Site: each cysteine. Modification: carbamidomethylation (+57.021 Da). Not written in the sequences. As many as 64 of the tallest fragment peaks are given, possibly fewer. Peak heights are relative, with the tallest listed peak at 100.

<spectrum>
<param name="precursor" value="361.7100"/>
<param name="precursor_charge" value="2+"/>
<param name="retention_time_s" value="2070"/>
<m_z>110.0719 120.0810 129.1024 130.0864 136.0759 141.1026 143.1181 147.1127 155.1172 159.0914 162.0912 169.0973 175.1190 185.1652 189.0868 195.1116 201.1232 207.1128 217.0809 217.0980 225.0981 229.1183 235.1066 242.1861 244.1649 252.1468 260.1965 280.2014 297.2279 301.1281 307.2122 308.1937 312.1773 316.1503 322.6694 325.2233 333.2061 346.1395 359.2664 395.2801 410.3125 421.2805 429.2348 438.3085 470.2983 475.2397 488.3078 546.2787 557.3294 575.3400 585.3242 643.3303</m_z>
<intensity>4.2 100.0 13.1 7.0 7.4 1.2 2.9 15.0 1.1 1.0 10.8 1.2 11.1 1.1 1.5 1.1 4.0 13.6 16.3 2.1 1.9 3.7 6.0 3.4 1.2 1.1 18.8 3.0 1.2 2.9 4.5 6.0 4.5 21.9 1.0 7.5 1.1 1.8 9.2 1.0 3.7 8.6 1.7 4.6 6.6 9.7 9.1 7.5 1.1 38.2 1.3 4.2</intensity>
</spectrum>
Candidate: FSEVLK [0.85] / none of these [0.15]
Calculated monoisotopic mass: 721.4010 Da | Share of listed intensity explained: 71% | Bonds covered: 5 of 5 | Neutral mass: 721.405 Da | Order not shown by the fragments: none
Peak identities: imm(F) = 120.0810 | y1-H2O = 129.1024 | y1-NH3 = 130.0864 | y1 = 147.1127 | SE-CO internal = 189.0868 | EV-CO internal = 201.1232 | a2 = 207.1128 | SE internal = 217.0809 | b2-H2O = 217.0980 | EV internal = 229.1183 | b2 = 235.1066 | y2-H2O = 242.1861 | y2 = 260.1965 | SEV internal = 316.1503 | b3-H2O = 346.1395 | y3 = 359.2664 | SEVL internal = 429.2348 | y4-H2O = 470.2983 | y4 = 488.3078 | y5-H2O = 557.3294 | y5 = 575.3400

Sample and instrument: Source organism: Homo sapiens. Protein cleavage by trypsin. Fragmentation was carried out by HCD.